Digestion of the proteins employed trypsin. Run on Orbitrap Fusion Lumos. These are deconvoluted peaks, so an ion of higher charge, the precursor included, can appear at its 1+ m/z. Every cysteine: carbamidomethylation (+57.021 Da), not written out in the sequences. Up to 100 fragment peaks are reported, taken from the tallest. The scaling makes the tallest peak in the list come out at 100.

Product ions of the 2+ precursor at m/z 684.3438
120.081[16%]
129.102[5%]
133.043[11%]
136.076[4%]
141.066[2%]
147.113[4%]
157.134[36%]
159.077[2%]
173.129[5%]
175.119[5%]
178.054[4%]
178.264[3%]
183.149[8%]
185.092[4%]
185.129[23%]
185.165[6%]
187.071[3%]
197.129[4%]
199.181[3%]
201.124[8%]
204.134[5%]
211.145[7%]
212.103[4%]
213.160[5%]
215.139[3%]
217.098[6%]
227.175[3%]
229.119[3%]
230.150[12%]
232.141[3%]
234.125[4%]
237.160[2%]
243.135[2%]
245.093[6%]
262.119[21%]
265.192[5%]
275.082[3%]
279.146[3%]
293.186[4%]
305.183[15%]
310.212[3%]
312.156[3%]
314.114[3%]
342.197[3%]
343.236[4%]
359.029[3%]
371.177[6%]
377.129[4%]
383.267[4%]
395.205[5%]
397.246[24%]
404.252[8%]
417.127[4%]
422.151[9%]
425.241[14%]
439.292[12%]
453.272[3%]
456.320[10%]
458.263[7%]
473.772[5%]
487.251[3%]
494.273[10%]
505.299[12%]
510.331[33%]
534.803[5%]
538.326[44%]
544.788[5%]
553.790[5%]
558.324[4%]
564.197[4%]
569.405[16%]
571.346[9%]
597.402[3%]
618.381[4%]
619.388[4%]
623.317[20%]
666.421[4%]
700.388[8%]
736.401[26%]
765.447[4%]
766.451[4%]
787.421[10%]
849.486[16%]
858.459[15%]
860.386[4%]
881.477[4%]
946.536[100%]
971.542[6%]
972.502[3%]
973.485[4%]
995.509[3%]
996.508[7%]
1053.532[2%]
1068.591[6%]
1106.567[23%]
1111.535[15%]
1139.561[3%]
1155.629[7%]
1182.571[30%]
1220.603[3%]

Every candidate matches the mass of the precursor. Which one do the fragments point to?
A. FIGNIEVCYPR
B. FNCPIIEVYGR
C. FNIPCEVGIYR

Option B: FNCPIIEVYGR.

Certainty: confident
Assigned peaks: 946.536: y8+ | 736.401: y6+ | 1106.567: y9+ | 262.119: b2+ | 623.317: y5+ | 120.081: imm F | 849.486: y7+ | 133.043: imm C(cam) | 494.273: y4+ | 422.151: b3+ | 245.093: b2-NH3+ | 371.177: internal-CPI | 553.790: y9++ | 175.119: y1+ | 395.205: y3+ | 473.772: y8++ | 544.788: y9-H2O++ | 973.485: b8+ | 234.125: a2+ | 136.076: imm Y | 232.141: y2+ | 453.272: internal-PIIE | 1220.603: y10+